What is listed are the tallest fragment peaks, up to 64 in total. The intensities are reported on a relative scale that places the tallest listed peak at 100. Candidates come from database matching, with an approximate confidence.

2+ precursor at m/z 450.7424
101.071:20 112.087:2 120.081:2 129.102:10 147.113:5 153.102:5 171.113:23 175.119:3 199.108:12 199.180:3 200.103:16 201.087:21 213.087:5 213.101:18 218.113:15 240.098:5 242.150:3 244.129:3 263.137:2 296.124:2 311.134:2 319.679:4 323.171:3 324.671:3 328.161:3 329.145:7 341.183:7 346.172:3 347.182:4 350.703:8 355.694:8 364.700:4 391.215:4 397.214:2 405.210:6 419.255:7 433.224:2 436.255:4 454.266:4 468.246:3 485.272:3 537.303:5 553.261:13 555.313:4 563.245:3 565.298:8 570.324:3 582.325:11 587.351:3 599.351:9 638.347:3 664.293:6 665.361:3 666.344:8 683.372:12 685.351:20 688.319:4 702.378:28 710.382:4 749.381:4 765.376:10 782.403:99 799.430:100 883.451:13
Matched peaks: y7 799.430, y7-17 782.403, y6 702.378, a2 171.113, y2-17 201.087, y6-17 685.351, imm(Q) 101.071, y2-18 200.103, y2 218.113, b2 199.108, b6 683.372, int. PDKLQ 582.325, b6-17 666.344, int. PDK 341.183, y3-17 329.145, b5-18 537.303, int. PD 213.087, int. PDKL 454.266, y7-18^2+ 391.215, int. PDKLQQ 710.382, b5 555.313, y5 587.351, y3-18 328.161, int. DK 244.129, y5-17 570.324, b6-18 665.361, y3 346.172, int. DKLQ 485.272, int. LQ 242.150, b3-18 296.124, b7-18^2+ 397.214
Putative peptide: TPDKLQQA
Est. probability: 99%
Modified residues: none; Explained intensity: 71%; Backbone bonds with an ion: 5 of 7; Neutral mass: 899.470 Da

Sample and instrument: The sample analysed here came from Homo sapiens. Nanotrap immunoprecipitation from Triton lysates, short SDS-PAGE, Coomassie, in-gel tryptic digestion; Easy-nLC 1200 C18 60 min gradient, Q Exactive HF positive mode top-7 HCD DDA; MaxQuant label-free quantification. Recorded for this sample: strain: U2OS; material: cell lysate pull-down (bound fraction); extract: nanotrap immunoprecipitation. Proteins were digested with trypsin. Measurements were performed with Q Exactive HF as the instrument. Peaks come from MaxQuant's processed lists, in which most multiply charged fragments are given as 1+.